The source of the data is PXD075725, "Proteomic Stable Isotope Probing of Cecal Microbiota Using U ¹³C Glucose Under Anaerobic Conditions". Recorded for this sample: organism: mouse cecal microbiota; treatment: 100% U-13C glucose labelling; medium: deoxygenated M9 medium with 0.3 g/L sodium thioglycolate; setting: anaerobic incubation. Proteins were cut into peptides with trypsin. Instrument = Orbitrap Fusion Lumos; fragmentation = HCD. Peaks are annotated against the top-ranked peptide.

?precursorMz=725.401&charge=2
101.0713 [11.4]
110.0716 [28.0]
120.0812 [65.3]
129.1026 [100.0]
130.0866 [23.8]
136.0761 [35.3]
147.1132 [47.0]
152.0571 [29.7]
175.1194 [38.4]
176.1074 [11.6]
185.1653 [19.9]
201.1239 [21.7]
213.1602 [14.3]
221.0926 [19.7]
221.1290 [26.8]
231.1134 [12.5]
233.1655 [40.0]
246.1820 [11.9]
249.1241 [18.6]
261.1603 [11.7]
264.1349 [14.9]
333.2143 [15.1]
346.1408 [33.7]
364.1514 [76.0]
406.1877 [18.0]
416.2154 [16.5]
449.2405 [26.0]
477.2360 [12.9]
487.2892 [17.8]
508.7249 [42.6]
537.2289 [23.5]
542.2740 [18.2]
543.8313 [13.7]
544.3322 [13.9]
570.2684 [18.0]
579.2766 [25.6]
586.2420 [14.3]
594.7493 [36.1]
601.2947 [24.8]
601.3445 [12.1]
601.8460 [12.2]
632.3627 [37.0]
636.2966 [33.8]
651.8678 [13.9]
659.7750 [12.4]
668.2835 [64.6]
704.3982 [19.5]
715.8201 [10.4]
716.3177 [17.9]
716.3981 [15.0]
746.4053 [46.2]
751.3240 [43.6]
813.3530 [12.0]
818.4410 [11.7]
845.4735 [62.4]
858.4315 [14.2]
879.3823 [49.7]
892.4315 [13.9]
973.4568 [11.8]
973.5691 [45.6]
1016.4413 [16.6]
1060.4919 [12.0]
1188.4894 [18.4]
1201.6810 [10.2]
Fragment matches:
147.1132 → y1
246.1820 → y2
333.2143 → y3
632.3627 → y6
746.4053 → y7
845.4735 → y8
973.5691 → y9
487.2892 → y9^2+
543.8313 → y10^2+
1201.6810 → y11
601.3445 → y11^2+
651.8678 → y12^2+
249.1241 → b2
364.1514 → b3
477.2360 → b4
704.3982 → b6
818.4410 → b7
129.1026 → y1-18
130.0866 → y1-17
231.1134 → b2-18
346.1408 → b3-18
221.1290 → a2
449.2405 → a4
716.3981 → parent-18^2+
120.0812 → immonium F
544.3322 → y10^2+ isotope
601.8460 → y11^2+ isotope
What it could be: {"FTDIKVNPTTSVK": "almost certain"}
Mods: none
Bonds covered: 10 of 12
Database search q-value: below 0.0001
Precursor neutral mass: 1448.787 Da
Stretches of unproven order: P8-T10
Likely interfering peptide: YGAPSDGSLPEEAR (2+, m/z 724.84): y1 175.1194, b2 221.0926, y5 601.2947, y8 858.4315, y9 973.4568, y10 1060.4919